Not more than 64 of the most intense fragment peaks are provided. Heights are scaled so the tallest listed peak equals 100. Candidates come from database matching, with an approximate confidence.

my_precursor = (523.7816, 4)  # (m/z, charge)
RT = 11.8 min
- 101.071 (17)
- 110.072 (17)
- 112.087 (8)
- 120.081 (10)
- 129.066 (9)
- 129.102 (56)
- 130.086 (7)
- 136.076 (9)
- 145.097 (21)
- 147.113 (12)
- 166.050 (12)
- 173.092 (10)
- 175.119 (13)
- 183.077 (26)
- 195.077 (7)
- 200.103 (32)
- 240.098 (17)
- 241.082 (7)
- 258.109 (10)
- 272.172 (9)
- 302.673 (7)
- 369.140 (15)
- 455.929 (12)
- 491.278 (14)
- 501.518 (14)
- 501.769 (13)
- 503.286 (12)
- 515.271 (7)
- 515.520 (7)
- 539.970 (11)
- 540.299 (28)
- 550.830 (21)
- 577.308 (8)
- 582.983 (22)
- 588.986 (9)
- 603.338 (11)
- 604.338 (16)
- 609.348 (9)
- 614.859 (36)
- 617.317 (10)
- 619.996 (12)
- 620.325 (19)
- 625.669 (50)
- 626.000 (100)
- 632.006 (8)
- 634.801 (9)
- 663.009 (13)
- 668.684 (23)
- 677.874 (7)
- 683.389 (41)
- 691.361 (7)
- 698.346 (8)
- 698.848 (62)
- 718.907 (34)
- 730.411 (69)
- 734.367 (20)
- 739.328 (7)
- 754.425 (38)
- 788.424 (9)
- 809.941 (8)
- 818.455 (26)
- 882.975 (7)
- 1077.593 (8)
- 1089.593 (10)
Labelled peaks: y1 +R 175.119 | y9^2 550.830 | y10^2 +Q 614.859 | y11^2 +H 683.389 | y11^3 455.929 | y12^2 +A 718.907 | y13^2 +A 754.425 | y13^3 503.286 | y14^2 +Q 818.455 | y15^2 +E 882.975 | y15^3 588.986 | b2 +AQ 200.103 | y14-NH3^2 809.941 | b2-NH3 183.077 | imm(Q) 101.071 | imm(H) 110.072 | imm(R-NH3) 112.087
Call: AQQEQAAHQASLRKEQLR
Chance of being right: 99%
PTMs: none | Formula: C86H146N32O29 | Mass error: +1.9 ppm | Explained intensity: 30% | Cleavages seen: 9 of 17 | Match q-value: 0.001 | Order not fixed by the main ion series: A1-Q2, A10-L17

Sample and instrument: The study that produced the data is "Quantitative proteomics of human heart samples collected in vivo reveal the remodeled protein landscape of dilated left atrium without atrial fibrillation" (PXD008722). Origin (species): Homo sapiens. Sample conditions: material: right atrium biopsy; clinical group: mitral valve regurgitation; fraction: 10. The sample was digested using trypsin. Mass spectrometer: Q Exactive. Fragmentation method: HCD.